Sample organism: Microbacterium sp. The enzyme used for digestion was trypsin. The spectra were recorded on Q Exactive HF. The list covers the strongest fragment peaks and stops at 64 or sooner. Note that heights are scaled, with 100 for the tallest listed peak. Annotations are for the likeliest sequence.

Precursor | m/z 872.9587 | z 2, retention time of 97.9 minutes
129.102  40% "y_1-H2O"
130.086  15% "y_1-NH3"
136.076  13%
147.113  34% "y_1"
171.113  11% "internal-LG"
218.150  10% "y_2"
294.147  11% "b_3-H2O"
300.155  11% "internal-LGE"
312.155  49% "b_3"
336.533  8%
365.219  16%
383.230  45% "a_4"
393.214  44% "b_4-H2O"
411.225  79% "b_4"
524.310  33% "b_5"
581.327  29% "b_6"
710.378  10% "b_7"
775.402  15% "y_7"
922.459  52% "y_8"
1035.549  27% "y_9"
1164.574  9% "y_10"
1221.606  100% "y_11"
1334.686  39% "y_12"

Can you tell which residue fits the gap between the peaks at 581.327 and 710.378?
Observed difference: 129.051. Matching residue: glutamate (E). Residue mass: 129.043.

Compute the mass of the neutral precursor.
The value is 1743.903 Da, the product of (m/z − 1.00728) and 2.

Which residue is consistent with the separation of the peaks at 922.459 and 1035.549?
The distance between the peaks is 113.090, which fits the residue mass of leucine or isoleucine (L/I), 113.084.

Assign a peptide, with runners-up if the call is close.
[-17.0265]-QVTVLGEIFGKQDEAK (very high)

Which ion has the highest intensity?
That's y_11 at m/z 1221.606, in other words the last 11 residues (GEIFGKQDEAK), charge 1+.

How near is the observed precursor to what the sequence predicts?
Theory gives m/z 872.9594; the error is then -0.8 ppm.

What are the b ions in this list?
b3, b4, b5, b6 and b7.

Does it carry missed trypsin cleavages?
The count is 1, after K11.